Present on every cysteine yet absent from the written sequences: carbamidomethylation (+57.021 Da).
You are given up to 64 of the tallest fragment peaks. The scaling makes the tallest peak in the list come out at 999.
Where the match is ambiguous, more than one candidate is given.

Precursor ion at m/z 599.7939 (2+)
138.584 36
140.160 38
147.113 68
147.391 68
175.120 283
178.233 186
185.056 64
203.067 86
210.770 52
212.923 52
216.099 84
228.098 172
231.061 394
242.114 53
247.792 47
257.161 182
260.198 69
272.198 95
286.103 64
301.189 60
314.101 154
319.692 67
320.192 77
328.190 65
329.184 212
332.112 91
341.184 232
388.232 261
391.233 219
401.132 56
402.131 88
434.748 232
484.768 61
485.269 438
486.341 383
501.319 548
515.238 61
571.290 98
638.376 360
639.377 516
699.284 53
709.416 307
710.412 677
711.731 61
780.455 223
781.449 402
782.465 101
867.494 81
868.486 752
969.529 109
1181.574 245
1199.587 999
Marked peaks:
175.120  y1
388.232  y3
501.319  y4
638.376  y5
319.692  y5++
709.416  y6
780.455  y7
867.494  y8
484.768  y9++
231.061  b2
332.112  b3
257.161  y2-NH3
314.101  b3-H2O
401.132  b4-H2O
203.067  a2
Top hit: DDTSAAHINVR [99%]
Elemental formula: C48H79N17O19
Theoretical neutral mass: 1197.5738 Da
Cleavages seen: 8 of 10
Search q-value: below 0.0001
Observed mass: 1197.573 Da
Stretches of unproven order: N9-V10

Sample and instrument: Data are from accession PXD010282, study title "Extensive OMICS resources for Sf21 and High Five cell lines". The study's record names Spodoptera frugiperda and Trichoplusia ni. Protein cleavage by trypsin. Fragment peaks have been charge-reduced to 1+ wherever their charge could be determined.